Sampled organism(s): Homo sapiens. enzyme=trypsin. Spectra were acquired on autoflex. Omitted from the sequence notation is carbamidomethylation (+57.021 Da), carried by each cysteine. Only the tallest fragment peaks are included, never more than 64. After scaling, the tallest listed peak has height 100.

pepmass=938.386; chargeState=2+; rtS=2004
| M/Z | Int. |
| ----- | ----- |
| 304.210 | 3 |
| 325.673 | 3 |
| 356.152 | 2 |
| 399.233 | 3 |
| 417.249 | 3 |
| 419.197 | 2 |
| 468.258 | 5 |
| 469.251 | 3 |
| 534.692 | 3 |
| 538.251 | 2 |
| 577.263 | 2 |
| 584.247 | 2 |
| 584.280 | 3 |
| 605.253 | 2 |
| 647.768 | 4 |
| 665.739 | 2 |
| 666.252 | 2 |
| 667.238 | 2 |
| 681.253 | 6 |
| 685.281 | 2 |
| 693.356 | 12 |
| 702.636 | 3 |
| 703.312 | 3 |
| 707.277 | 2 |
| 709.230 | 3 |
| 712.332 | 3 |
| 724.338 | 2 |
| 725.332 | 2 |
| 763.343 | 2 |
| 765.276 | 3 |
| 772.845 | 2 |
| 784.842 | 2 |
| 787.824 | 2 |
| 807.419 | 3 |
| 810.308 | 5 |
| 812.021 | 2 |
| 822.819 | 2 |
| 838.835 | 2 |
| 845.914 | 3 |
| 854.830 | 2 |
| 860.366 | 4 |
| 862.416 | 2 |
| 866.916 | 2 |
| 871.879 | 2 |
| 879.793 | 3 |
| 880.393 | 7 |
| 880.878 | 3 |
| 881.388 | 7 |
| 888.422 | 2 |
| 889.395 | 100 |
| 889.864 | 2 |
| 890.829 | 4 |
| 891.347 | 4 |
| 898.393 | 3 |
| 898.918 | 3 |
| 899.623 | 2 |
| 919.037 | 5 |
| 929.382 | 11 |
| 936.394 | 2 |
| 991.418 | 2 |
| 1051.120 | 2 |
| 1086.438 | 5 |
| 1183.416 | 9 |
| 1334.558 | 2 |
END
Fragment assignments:
mz,ion
417.249,y4
693.356,y6
399.233,b3
681.253,b5
810.308,b6
534.692,b8++
1183.416,b9
665.739,b10++
468.258,b4-H3PO4
712.332,b6-H3PO4
787.824,b13-H3PO4++
889.395,prec-H3PO4++
929.382,prec-H2O++
Best hit: RIES(ph)DEEEDFENVGK
Confidence in the match: confident
Chemical formula: C74H115N20O35P; Cleavages seen: 7 of 14; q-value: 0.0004; Organism: Homo sapiens; Observed mass: 1874.757 Da; Order taken from the database: R1-E3, S4-D5, N12-K15